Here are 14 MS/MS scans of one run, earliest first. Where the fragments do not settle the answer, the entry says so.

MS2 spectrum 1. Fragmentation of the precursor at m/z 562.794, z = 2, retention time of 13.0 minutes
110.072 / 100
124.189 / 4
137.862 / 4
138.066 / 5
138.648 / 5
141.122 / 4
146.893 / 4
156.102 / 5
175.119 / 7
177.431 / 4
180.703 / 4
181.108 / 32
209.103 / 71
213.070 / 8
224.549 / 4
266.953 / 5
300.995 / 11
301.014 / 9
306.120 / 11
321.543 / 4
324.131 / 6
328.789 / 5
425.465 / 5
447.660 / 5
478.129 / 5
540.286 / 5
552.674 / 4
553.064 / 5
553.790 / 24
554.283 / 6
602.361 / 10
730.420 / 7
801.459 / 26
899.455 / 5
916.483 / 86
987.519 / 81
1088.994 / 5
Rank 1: HADAQK(lac)NLR - high
PTMs: lactylation on K6 | Matched intensity: 80% | Precursor neutral mass: 1123.573 Da
Annotation:
mz,ion
110.072,immonium H
175.119,y(1)
181.108,a(2)
209.103,b(2)
306.120,b(3)-H2O
324.131,b(3)
553.790,parent-H2O²⁺
554.283,parent-NH3²⁺
602.361,y(4)
730.420,y(5)
801.459,y(6)
899.455,y(7)-NH3
916.483,y(7)
987.519,y(8)

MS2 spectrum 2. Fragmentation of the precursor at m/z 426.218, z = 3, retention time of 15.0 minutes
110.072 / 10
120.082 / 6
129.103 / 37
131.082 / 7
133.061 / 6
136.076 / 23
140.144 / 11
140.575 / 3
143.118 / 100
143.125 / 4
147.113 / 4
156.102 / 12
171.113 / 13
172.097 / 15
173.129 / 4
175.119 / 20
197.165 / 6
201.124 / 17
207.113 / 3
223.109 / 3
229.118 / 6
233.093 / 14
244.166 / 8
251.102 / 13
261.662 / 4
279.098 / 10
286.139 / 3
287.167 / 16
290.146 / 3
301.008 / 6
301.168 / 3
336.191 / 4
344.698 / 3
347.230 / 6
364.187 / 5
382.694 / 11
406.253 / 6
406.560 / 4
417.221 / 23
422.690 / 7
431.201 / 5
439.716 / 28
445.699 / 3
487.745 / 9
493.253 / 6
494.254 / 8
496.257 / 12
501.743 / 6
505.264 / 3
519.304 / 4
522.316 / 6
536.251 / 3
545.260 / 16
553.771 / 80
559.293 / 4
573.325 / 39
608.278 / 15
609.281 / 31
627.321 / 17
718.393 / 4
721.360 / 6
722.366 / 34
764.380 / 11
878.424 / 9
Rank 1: GIDINHK(lac)HDR - high
PTMs: lactylation on K7 | Matched intensity: 46% | Precursor neutral mass: 1275.632 Da
Annotation:
mz,ion
110.072,immonium H
143.118,a(2)
171.113,b(2)
175.119,y(1)
201.124,int. ID-CO
229.118,int. ID
286.139,b(3)
290.146,y(2)
382.694,y(5)²⁺
431.201,y(6)-NH3²⁺
439.716,y(6)²⁺
487.745,y(7)-NH3²⁺
494.254,b(8)²⁺
496.257,y(7)²⁺
545.260,y(8)-NH3²⁺
553.771,y(8)²⁺
627.321,y(4)
764.380,y(5)
878.424,y(6)

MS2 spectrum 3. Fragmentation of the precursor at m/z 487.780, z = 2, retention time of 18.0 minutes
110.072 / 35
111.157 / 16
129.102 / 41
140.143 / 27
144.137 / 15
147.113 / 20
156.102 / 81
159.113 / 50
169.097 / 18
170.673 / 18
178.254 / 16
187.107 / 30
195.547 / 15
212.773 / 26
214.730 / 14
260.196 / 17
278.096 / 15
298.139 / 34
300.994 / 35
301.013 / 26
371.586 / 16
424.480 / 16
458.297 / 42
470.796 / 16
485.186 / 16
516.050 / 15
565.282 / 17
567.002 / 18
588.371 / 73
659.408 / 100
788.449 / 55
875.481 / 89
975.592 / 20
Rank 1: VSEAGAK(lac)IK - high
PTMs: lactylation on K7 | Matched intensity: 51% | Precursor neutral mass: 973.545 Da
Annotation:
mz,ion
129.102,y(1)-H2O
147.113,y(1)
159.113,a(2)
169.097,b(2)-H2O
187.107,b(2)
260.196,y(2)
298.139,b(3)-H2O
588.371,y(5)
659.408,y(6)
788.449,y(7)
875.481,y(8)

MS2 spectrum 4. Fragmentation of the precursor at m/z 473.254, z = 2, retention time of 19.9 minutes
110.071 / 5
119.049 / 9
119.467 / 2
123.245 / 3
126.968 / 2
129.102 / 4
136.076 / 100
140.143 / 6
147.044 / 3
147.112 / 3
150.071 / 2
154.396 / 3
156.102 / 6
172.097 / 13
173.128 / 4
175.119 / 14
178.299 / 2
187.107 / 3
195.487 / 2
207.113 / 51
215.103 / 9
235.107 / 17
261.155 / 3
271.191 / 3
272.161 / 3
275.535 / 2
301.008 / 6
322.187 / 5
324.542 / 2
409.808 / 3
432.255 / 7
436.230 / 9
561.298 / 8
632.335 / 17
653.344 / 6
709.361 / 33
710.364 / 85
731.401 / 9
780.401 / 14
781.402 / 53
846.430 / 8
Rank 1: VDVAEGK(lac)R - low
Precursor neutral mass: 944.493 Da
Annotation:
mz,ion
175.119,y(1)
187.107,a(2)
215.103,b(2)
432.255,y(3)
561.298,y(4)
632.335,y(5)
731.401,y(6)
846.430,y(7)

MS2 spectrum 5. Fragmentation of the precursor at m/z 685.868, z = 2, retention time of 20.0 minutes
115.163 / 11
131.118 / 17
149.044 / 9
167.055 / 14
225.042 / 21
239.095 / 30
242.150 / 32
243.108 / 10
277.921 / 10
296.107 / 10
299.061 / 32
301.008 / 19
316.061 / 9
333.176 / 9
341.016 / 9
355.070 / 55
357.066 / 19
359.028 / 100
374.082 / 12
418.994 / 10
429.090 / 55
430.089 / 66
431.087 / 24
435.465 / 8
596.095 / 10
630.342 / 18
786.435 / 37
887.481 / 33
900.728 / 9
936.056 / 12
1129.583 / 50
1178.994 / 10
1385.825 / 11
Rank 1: LQNQTVGPK(lac)GEK - low
Precursor neutral mass: 1369.721 Da
Annotation:
mz,ion
242.150,b(2)
333.176,y(3)
630.342,y(5)
786.435,y(7)
887.481,y(8)
1129.583,y(10)

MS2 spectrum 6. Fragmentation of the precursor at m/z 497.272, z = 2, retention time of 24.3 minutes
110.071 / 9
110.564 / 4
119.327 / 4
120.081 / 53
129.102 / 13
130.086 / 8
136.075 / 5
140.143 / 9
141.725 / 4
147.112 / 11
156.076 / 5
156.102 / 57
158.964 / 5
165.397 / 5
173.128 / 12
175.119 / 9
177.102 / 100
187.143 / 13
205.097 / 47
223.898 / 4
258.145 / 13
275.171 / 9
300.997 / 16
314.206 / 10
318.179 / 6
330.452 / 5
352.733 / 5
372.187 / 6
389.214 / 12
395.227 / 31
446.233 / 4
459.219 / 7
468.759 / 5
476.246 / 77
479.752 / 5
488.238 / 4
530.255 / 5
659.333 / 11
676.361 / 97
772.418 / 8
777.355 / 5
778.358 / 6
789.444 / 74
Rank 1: GFLK(lac)SNQK - high
PTMs: lactylation on K4 | Matched intensity: 75% | Precursor neutral mass: 992.529 Da
Annotation:
mz,ion
120.081,immonium F
129.102,y(1)-H2O
130.086,y(1)-NH3
147.112,y(1)
177.102,a(2)
205.097,b(2)
258.145,y(2)-NH3
275.171,y(2)
314.206,int. LK(lac)
318.179,b(3)
372.187,y(3)-NH3
389.214,y(3)
395.227,y(6)²⁺
459.219,y(4)-NH3
468.759,y(7)²⁺
476.246,y(4)
530.255,int. K(lac)SNQ
659.333,y(5)-NH3
676.361,y(5)
772.418,y(6)-NH3
789.444,y(6)

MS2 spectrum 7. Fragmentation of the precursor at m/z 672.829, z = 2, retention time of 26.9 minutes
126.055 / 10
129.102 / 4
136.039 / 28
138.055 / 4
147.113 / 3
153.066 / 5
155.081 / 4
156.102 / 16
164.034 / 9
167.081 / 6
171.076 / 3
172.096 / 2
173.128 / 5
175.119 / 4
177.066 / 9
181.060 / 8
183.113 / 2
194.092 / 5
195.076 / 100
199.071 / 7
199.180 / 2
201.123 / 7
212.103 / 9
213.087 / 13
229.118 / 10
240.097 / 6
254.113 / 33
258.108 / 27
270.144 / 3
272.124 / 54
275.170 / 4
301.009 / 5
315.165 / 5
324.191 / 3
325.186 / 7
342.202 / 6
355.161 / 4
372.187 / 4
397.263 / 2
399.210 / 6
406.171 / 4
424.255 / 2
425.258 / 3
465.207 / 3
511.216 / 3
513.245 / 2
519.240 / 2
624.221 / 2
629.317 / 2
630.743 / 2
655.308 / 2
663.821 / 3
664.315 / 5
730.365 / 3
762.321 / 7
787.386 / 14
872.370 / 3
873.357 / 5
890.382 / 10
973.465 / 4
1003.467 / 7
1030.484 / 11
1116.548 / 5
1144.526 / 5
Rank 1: EVLIQNEEDQK - high
PTMs: none | Matched intensity: 15% | Precursor neutral mass: 1343.643 Da
Annotation:
mz,ion
129.102,y(1)-H2O
147.113,y(1)
201.123,a(2)
229.118,b(2)
275.170,y(2)
324.191,b(3)-H2O
342.202,b(3)
372.187,y(3)-H2O
519.240,y(4)
664.315,parent-NH3²⁺
762.321,y(6)
872.370,y(7)-H2O
873.357,y(7)-NH3
890.382,y(7)
1003.467,y(8)
1116.548,y(9)

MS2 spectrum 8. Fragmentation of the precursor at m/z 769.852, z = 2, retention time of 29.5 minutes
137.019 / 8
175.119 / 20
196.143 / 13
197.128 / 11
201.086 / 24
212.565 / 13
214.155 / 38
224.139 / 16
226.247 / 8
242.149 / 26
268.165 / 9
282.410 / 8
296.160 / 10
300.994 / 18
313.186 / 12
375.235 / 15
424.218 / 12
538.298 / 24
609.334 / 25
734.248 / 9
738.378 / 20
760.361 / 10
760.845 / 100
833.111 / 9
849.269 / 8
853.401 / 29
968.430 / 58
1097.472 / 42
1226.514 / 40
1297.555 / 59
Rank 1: QLAEEDDEAYK(lac)R - high
PTMs: lactylation on K11 | Matched intensity: 82% | Precursor neutral mass: 1537.689 Da
Annotation:
mz,ion
175.119,y(1)
201.086,int. AE
214.155,a(2)
224.139,b(2)-H2O
242.149,b(2)
296.160,b(3)-NH3
313.186,b(3)
375.235,y(2)
424.218,b(4)-H2O
538.298,y(3)
609.334,y(4)
738.378,y(5)
760.845,parent-H2O²⁺
853.401,y(6)
968.430,y(7)
1097.472,y(8)
1226.514,y(9)
1297.555,y(10)

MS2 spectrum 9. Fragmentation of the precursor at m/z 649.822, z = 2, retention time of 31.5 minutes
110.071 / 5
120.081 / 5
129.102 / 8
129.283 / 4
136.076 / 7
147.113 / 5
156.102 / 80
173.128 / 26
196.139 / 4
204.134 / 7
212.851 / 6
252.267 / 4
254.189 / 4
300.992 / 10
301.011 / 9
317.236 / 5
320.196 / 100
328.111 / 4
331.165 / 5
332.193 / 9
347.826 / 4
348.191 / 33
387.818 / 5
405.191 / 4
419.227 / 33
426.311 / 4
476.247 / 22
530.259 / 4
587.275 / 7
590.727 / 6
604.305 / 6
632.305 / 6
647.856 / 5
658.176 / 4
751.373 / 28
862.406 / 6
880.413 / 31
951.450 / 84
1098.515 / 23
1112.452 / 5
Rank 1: K(lac)FAEFQGSQGK - high
PTMs: lactylation on K1 | Matched intensity: 70% | Precursor neutral mass: 1297.629 Da
Annotation:
mz,ion
120.081,immonium F
129.102,y(1)-H2O
147.113,y(1)
173.128,a(1)
204.134,y(2)
320.196,a(2)
331.165,b(2)-NH3
332.193,y(3)
348.191,b(2)
419.227,b(3)
476.247,y(5)
530.259,b(4)-H2O
587.275,y(6)-NH3
604.305,y(6)
751.373,y(7)
862.406,b(7)-H2O
880.413,b(7)
951.450,y(9)
1098.515,y(10)

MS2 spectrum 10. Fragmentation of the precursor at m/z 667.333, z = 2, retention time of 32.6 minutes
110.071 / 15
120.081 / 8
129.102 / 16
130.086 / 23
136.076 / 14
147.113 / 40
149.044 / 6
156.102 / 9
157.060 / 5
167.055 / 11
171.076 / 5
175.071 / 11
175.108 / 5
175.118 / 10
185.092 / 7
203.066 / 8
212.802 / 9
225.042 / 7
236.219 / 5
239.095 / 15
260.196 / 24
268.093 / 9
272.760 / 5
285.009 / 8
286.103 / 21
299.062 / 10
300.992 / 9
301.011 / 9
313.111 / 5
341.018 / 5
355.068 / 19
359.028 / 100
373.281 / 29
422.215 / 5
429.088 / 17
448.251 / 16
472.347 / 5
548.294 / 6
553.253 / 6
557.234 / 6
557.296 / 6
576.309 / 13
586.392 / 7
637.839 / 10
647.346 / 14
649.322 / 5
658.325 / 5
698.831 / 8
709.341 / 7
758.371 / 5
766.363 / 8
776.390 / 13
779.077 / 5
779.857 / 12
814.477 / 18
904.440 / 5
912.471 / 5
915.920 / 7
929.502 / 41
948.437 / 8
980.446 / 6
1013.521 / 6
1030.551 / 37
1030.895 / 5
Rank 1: DSTTDNNNVLIK - very high
PTMs: none | Matched intensity: 38% | Precursor neutral mass: 1332.651 Da
Annotation:
mz,ion
129.102,y(1)-H2O
130.086,y(1)-NH3
147.113,y(1)
175.071,a(2)
203.066,b(2)
260.196,y(2)
286.103,b(3)-H2O
373.281,y(3)
472.347,y(4)
557.296,y(10)-H2O²⁺
586.392,y(5)
658.325,parent-H2O²⁺
814.477,y(7)
912.471,y(8)-NH3
929.502,y(8)
1013.521,y(9)-NH3
1030.551,y(9)

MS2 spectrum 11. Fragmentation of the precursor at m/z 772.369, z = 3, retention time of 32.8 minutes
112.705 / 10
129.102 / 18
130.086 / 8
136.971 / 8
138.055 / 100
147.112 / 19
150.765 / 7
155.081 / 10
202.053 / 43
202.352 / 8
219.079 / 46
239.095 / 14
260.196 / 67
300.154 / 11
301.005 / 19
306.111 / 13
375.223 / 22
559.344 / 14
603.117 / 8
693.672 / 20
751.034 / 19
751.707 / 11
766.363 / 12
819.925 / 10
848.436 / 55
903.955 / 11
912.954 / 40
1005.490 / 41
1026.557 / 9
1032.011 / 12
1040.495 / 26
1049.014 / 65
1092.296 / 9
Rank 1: AM(ox)SGQEGNNGQK(lac)HSEIAIDLK - very low
Precursor neutral mass: 2314.085 Da
Annotation:
mz,ion
129.102,y(1)-H2O
130.086,y(1)-NH3
147.112,y(1)
155.081,b(2)-CH4SO
219.079,b(2)
260.196,y(2)
300.154,int. AID
306.111,b(3)
375.223,y(3)
559.344,y(5)
751.034,parent-CH4SO³⁺
766.363,parent-H2O³⁺
819.925,y(14)²⁺
848.436,y(15)²⁺
903.955,y(16)-H2O²⁺
912.954,y(16)²⁺
1005.490,y(18)²⁺
1040.495,y(19)-NH3²⁺
1049.014,y(19)²⁺

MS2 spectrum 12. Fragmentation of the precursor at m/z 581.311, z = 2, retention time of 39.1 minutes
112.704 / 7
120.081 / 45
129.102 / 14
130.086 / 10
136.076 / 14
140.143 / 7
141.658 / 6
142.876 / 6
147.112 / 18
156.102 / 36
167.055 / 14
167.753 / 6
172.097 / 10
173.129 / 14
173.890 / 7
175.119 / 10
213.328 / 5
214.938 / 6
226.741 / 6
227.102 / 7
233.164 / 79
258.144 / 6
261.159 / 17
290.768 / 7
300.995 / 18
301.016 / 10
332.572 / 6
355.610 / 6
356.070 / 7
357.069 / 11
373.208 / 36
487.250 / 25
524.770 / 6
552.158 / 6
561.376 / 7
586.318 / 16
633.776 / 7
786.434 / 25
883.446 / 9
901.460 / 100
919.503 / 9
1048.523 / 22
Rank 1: LFDK(lac)VNPEK - high
PTMs: lactylation on K4 | Matched intensity: 64% | Precursor neutral mass: 1160.607 Da
Annotation:
mz,ion
120.081,immonium F
129.102,y(1)-H2O
130.086,y(1)-NH3
147.112,y(1)
227.102,int. PE
233.164,a(2)
258.144,y(2)-H2O
261.159,b(2)
373.208,y(3)
487.250,y(4)
524.770,y(8)²⁺
586.318,y(5)
786.434,y(6)
883.446,y(7)-H2O
901.460,y(7)
1048.523,y(8)

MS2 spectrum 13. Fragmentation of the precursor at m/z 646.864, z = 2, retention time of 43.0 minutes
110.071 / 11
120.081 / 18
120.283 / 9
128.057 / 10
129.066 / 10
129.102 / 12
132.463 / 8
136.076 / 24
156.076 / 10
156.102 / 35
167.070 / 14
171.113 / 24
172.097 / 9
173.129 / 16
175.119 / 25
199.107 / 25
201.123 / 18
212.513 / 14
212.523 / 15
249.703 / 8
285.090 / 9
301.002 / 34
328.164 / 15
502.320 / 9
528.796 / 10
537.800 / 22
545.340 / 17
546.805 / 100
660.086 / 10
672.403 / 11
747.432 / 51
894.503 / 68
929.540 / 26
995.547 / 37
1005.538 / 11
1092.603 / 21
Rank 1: LSPTFTTGK(lac)LR - high
PTMs: lactylation on K9 | Matched intensity: 58% | Precursor neutral mass: 1291.713 Da
Annotation:
mz,ion
120.081,immonium F
171.113,int. PT-CO
173.129,a(2)
175.119,y(1)
199.107,int. PT
201.123,b(2)
537.800,y(9)-H2O²⁺
545.340,y(4)
546.805,y(9)²⁺
747.432,y(6)
894.503,y(7)
995.547,y(8)
1092.603,y(9)

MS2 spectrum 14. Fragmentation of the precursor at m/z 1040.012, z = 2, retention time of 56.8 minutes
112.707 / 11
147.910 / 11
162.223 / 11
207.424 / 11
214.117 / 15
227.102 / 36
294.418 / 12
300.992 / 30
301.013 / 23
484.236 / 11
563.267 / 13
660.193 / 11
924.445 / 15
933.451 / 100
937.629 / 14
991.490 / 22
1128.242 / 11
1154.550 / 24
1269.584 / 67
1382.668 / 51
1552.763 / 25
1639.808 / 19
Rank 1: VNPESGLIDYDK(lac)LDETAK - low
Precursor neutral mass: 2078.009 Da
Annotation:
mz,ion
214.117,b(2)
227.102,int. PE
484.236,int. PESGL
563.267,y(5)
924.445,y(16)-H2O²⁺
933.451,y(16)²⁺
991.490,y(8)
1154.550,y(9)
1269.584,y(10)
1382.668,y(11)
1552.763,y(13)
1639.808,y(14)

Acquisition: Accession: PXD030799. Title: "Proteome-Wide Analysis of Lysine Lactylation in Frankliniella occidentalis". Sample from Frankliniella sp. BIOUG14947-G11. Survey of lysine lactylation across the proteome of the western flower thrips, a vector of plant viruses. Whole thrips proteins were digested and lactylated peptides were enriched with an anti-lactyllysine antibody; there are no experimental groups. Conditions of this sample: material: whole insect; extract: anti-lactyllysine immunoaffinity enrichment. Protease used: trypsin. Instrument: Q Exactive HF, HCD.